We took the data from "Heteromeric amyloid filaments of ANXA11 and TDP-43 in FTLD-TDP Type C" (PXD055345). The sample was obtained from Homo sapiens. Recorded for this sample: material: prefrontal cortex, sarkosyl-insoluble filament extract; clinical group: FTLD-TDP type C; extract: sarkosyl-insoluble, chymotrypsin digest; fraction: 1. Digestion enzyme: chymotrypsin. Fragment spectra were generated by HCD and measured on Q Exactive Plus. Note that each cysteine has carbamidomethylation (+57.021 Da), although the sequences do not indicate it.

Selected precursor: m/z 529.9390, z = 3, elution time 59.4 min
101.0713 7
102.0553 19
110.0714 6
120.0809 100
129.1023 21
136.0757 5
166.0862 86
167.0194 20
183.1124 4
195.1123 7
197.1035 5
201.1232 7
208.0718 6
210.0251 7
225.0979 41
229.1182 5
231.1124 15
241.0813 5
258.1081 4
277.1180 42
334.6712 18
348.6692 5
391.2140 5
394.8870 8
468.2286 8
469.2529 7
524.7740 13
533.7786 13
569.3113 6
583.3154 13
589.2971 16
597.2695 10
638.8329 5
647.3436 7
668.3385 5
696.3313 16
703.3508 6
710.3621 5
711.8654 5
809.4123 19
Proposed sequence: SHKDEVIKEVQEF
Reliability: near certain, 99%
Other possibilities: n/a
Modifications: none | Elemental formula: C70H110N18O24 | Calculated monoisotopic mass: 1586.7940 Da | Matched intensity: 74% | Backbone bonds with an ion: 9 of 12 | Taxon: Homo sapiens | Measured neutral mass: 1586.795 Da | Residues whose order the peaks leave open: S1-H2, K3-E5
Ions assigned: 101.0713 -> Imm-Q | 102.0553 -> Imm-E | 110.0714 -> Imm-H | 120.0809 -> Imm-F | 166.0862 -> y1 | 197.1035 -> a2 | 201.1232 -> internal-EV-CO | 225.0979 -> b2 | 229.1182 -> internal-EV | 258.1081 -> internal-QE | 277.1180 -> y2-H2O | 348.6692 -> b6 2+ | 469.2529 -> b8 2+ | 524.7740 -> b9-H2O 2+ | 533.7786 -> b9 2+ | 583.3154 -> b10 2+ | 597.2695 -> b5 | 638.8329 -> b11-NH3 2+ | 647.3436 -> b11 2+ | 668.3385 -> a6 | 696.3313 -> b6 | 703.3508 -> b12-NH3 2+ | 711.8654 -> b12 2+ | 809.4123 -> b7